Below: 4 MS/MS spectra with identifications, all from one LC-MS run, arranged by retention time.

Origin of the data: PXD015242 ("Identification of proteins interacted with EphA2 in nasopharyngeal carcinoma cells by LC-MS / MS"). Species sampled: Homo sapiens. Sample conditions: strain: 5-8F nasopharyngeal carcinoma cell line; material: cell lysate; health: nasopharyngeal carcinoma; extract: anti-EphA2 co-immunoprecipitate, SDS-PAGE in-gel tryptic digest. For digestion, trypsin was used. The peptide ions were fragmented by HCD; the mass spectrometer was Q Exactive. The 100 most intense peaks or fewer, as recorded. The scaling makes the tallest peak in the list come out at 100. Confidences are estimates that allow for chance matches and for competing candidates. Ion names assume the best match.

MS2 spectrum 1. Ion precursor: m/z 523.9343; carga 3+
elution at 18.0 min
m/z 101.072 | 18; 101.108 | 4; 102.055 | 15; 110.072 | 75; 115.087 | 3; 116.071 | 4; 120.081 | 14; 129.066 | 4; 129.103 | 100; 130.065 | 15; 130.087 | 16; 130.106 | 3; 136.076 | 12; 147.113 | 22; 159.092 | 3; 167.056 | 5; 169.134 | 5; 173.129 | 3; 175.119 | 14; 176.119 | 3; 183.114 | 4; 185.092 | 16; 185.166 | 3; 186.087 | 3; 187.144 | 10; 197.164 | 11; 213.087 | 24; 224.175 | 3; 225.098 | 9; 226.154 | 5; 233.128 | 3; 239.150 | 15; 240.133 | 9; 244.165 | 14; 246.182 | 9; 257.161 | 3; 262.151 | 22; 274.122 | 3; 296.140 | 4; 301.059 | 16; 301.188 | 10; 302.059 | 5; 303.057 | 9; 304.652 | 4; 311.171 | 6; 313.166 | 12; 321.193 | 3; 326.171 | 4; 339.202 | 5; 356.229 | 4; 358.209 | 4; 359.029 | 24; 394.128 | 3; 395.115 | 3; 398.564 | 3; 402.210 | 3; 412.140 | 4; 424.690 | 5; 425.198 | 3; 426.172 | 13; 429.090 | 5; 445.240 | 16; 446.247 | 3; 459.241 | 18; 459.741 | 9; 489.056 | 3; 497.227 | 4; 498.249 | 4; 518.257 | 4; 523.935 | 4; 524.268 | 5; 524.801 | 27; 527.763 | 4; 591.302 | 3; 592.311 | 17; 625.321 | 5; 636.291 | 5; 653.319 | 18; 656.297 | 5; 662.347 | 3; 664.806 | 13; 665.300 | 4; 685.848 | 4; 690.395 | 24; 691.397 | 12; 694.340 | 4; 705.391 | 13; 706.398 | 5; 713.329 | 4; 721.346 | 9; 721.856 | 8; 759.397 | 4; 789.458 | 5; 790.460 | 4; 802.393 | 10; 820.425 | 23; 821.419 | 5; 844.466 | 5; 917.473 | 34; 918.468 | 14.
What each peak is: 147.113 = y1 +K, 244.165 = y2 +P, 301.188 = y3 +G, 358.209 = y4 +G, 445.240 = y5 +S, 592.311 = y6 +F, 705.391 = y7 +L, 820.425 = y8 +D, 917.473 = y9 +P, 459.241 = y9^2+, 527.763 = y10^2+ +H, 664.806 = y12^2+ +C(cam)N, 721.346 = y13^2+ +I, 653.319 = b5, 129.103 = y1-H2O, 130.087 = y1-NH3, 226.154 = y2-H2O, 656.297 = y12-NH3^2+, 224.175 = b2-H2O, 498.249 = b4-H2O, 636.291 = b5-NH3, 424.690 = b7-NH3^2+, 101.108 = a1, 625.321 = a5, 518.257 = precursor-NH3^3+, 523.935 = precursor^3+, 326.171 = int PDL, 412.140 = int C(cam)NH, 110.072 = H immonium, 120.081 = F immonium, 130.106 = y1-H2O isotope, 446.247 = y5 isotope, 459.741 = y9^2+ isotope, 524.268 = precursor^3+ isotope, 706.398 = y7 isotope, 918.468 = y9 isotope
Best match: KIC(cam)NHPDLFSGGPK
Match confidence: confident, 99%
Other possibilities: none close

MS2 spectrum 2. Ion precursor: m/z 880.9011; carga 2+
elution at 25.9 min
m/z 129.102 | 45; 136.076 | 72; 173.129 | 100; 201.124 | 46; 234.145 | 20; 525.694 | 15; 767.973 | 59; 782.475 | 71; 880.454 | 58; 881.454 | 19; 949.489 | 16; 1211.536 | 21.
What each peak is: 234.145 = y2 +SK, 949.489 = y9, 1211.536 = y11 +DM(ox), 201.124 = b2 +TV, 129.102 = y1-H2O, 173.129 = a2, 136.076 = Y immonium
Best match: TVYDADM(ox)DLTASEVSK
Match confidence: fairly confident, 90%
Other possibilities: none close

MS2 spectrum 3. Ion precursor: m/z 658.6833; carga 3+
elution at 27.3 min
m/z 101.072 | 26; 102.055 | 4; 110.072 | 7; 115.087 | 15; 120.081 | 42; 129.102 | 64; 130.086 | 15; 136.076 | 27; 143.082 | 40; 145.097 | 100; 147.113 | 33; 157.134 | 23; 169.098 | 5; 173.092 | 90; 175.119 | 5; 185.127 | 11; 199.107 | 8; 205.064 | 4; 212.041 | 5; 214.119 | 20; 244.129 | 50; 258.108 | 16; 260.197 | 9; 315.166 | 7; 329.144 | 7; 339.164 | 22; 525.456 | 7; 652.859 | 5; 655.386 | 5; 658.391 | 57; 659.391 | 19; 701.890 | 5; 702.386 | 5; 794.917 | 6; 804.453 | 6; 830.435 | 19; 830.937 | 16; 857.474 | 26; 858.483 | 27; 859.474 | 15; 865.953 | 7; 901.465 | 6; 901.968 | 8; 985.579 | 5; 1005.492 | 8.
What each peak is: 147.113 = y1 +K, 260.197 = y2 +L, 857.474 = y8, 985.579 = y9 +K, 701.890 = y13^2+, 794.917 = y15^2+ +AD, 830.435 = y16^2+ +A, 865.953 = y17^2+ +A, 901.465 = y18^2+ +A, 173.092 = b2 +TA, 244.129 = b3 +A, 315.166 = b4 +A, 129.102 = y1-H2O, 130.086 = y1-NH3, 145.097 = a2, 115.087 = int AA-CO, 143.082 = int AA, 214.119 = int VN, 258.108 = int AAD, 329.144 = int DVN, 102.055 = E immonium, 120.081 = F immonium, 702.386 = y13^2+ isotope, 830.937 = y16^2+ isotope, 858.483 = y8 isotope, 901.968 = y18^2+ isotope
Best match: TAAAAADVNGFKPLSGNELK
Match confidence: fairly confident, 90%
Other possibilities: none close

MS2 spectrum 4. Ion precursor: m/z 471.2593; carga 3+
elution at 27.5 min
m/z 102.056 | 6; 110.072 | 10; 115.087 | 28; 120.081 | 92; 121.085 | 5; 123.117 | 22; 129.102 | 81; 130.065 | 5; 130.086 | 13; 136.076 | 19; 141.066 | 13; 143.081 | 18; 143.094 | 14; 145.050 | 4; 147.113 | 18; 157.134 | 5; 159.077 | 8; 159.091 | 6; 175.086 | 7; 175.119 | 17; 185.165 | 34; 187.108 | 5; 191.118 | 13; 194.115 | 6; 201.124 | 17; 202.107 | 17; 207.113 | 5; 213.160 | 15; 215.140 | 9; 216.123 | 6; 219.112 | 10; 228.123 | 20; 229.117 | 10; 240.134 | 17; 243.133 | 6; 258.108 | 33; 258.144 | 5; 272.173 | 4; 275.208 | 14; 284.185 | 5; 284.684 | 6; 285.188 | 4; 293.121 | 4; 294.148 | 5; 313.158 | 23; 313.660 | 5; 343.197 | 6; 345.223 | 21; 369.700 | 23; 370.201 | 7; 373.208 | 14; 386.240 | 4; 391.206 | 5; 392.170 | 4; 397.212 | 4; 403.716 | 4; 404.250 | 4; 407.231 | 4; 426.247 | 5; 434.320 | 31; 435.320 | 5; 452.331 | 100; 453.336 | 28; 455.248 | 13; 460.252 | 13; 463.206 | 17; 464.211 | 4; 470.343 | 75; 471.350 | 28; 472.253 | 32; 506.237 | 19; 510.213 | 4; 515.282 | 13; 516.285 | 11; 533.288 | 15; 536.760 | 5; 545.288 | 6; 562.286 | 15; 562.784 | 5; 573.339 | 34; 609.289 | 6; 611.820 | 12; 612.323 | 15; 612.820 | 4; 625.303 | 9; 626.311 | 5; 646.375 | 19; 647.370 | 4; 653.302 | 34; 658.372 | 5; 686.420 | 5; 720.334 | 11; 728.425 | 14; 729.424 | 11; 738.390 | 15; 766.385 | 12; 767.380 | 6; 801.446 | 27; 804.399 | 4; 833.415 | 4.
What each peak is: 147.113 = y1 +K, 275.208 = y2 +K, 404.250 = y3 +E, 533.288 = y4 +E, 646.375 = y5 +L, 391.206 = b3 +SFR, 506.237 = b4 +D, 653.302 = b5 +F, 766.385 = b6 +L, 129.102 = y1-H2O, 130.086 = y1-NH3, 386.240 = y3-H2O, 194.115 = y3-NH3^2+, 515.282 = y4-H2O, 258.144 = y4-H2O^2+, 207.113 = a2, 625.303 = a5, 738.390 = a6, 102.056 = E immonium, 120.081 = F immonium, 121.085 = F immonium isotope, 626.311 = a5 isotope
Best match: SFRDFLLEEKK
Match confidence: confident, 99%
Other possibilities: none close